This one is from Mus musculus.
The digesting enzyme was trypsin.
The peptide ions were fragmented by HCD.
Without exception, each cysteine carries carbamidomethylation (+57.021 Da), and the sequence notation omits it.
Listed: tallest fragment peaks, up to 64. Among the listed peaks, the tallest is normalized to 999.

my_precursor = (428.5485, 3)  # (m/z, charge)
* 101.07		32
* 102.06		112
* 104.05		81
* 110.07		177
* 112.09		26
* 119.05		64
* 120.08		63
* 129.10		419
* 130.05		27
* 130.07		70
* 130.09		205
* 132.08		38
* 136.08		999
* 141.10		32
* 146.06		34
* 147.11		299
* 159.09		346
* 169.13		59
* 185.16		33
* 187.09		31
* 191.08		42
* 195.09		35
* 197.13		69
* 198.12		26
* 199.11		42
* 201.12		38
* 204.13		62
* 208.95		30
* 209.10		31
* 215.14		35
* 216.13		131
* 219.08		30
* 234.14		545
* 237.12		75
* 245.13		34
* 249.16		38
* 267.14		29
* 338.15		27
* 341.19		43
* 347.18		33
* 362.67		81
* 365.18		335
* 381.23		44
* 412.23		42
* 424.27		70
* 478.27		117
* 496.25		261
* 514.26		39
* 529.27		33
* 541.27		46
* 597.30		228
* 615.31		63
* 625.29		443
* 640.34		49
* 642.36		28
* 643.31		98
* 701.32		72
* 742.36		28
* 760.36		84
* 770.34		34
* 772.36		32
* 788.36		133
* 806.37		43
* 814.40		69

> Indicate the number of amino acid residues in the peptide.
10 residues.

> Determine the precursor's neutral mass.
By the relation M = (m/z − 1.00728) × 3, M is 1282.624 Da.

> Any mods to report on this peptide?
Modifications to report: none.

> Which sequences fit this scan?
ELRDEYIMSK, 99%

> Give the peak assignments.
147.11 [y1+], 234.14 [y2+], 365.18 [y3+], 478.27 [y4+], 514.26 [b4+], 643.31 [b5+], 806.37 [b6+], 129.10 [y1-H2O+], 130.09 [y1-NH3+], 216.13 [y2-H2O+], 347.18 [y3-H2O+], 381.23 [b3-H2O+], 496.25 [b4-H2O+], 625.29 [b5-H2O+], 788.36 [b6-H2O+], 102.06 [a1+], 215.14 [a2+], 615.31 [a5+], 191.08 [int MS-CO], 219.08 [int MS], 245.13 [int IM], 104.05 [Imm-M], 112.09 [Imm-R-NH3], 136.08 [Imm-Y]

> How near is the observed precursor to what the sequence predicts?
Theoretical m/z = 428.5482, thus error = +0.7 ppm.

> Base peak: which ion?
Assignment for m/z 136.08: Imm-Y, i.e. the immonium ion of tyrosine.

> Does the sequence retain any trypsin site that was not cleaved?
missed=1; after R3.

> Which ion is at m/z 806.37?
Assignment for m/z 806.37: b6+, i.e. the first 6 residues (ELRDEY), charge 1+.